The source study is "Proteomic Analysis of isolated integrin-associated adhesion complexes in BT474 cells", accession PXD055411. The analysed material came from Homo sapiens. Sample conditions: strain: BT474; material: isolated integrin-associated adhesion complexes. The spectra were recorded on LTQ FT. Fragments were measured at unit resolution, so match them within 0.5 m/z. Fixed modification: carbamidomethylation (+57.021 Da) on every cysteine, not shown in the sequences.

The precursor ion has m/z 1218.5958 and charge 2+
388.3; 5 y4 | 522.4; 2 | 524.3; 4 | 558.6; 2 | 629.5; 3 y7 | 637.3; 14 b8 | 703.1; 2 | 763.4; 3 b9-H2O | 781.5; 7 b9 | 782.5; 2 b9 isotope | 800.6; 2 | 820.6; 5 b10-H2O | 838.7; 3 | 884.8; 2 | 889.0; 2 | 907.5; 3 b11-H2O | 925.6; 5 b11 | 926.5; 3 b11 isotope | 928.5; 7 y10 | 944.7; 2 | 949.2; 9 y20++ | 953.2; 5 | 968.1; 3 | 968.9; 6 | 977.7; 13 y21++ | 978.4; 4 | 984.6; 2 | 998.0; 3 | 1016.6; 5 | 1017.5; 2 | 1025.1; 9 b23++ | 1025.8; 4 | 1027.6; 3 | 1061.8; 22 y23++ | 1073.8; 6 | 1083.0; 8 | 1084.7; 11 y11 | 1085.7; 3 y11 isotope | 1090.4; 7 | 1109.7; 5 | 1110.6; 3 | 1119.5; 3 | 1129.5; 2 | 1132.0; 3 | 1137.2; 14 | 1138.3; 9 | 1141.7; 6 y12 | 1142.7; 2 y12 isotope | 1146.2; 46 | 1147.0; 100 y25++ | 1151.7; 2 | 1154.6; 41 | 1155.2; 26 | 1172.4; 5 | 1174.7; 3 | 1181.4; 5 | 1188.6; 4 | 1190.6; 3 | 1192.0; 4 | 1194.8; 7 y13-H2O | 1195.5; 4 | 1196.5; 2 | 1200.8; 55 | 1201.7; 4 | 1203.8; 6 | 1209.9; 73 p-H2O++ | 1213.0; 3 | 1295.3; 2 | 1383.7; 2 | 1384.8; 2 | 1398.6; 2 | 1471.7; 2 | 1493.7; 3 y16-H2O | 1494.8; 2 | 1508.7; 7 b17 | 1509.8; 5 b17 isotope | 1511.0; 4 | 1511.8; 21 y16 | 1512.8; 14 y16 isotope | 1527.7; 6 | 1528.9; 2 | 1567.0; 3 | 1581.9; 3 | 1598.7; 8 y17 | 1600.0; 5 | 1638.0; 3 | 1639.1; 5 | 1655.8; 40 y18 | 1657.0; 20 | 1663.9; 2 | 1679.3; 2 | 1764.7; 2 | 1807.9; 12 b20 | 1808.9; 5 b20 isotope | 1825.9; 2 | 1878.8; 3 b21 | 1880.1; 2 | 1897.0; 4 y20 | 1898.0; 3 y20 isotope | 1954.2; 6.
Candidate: GSP(+15.99)GPAGPK(+15.99)GSP(+15.99)GEAGRP(+15.99)GEAGLP(+15.99)GAK (confidence 0.90); else GSPGP(+15.99)AGPK(+15.99)GSP(+15.99)GEAGRP(+15.99)GEAGLP(+15.99)GAK (confidence 0.05)
Mods: oxidation on P3, oxidation on K9, oxidation on P12, oxidation on P18 and oxidation on P24; Monoisotopic mass: 2435.1677 Da; Error: +3.8 ppm; Intensity explained: 52%; Backbone bonds with an ion: 14 of 26; From protein: Collagen alpha-1(I) chain (COL1A1, P02452); Protein's organism: Homo sapiens; Measured neutral mass: 2435.177 Da